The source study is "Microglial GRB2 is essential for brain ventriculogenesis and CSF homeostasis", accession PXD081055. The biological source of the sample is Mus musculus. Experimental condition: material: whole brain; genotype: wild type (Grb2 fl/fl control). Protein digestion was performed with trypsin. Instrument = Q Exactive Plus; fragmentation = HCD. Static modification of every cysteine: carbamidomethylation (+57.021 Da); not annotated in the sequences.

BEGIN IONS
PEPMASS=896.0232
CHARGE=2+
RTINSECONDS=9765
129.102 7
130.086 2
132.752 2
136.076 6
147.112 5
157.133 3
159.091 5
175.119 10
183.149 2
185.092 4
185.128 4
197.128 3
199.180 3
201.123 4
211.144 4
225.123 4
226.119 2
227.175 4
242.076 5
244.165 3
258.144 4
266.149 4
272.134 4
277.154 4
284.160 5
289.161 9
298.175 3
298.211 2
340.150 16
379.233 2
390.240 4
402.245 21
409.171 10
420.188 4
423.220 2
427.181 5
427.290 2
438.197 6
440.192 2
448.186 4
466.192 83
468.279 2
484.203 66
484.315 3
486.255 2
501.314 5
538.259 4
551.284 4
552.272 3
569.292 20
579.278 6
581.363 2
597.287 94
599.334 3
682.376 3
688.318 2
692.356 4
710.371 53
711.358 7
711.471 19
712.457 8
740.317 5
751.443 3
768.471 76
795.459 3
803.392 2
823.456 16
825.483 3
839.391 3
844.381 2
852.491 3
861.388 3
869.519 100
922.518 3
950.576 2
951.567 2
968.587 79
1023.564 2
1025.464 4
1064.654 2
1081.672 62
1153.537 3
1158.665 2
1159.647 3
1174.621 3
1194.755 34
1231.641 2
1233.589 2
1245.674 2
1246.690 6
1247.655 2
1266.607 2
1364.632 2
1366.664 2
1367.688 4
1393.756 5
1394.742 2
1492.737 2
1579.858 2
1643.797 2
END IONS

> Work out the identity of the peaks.
  175.119 y1 +R
  289.161 y2 +N
  402.245 y3 +I
  501.314 y4 +V
  768.471 y7 +GPL
  869.519 y8 +T
  968.587 y9 +V
  1081.672 y10 +L
  1194.755 y11 +L
  225.123 b2 +[Gln->pyro-Glu]-QL
  340.150 b3 +D
  427.181 b4 +S
  484.203 b5 +G
  597.287 b6 +L
  710.371 b7 +L
  823.456 b8 +L
  922.518 b9 +V
  1023.564 b10 +T
  272.134 y2-17
  751.443 y7-17
  852.491 y8-17
  950.576 y9-18
  951.567 y9-17
  1064.654 y10-17
  409.171 b4-18
  466.192 b5-18
  579.278 b6-18
  692.356 b7-18
  197.128 a2
  569.292 a6
  682.376 a7
  795.459 a8
  183.149 internal PL-28
  199.180 internal LL-28
  201.123 internal VT
  211.144 internal PL
  227.175 internal LL
  258.144 internal SGL
  427.290 internal LLVT

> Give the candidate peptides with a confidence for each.
[Gln->pyro-Glu]-QLDSGLLLVTGPLVINR, probability 0.99

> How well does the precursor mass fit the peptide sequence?
The calculated m/z comes out at 896.0224, for an error of +0.9 ppm.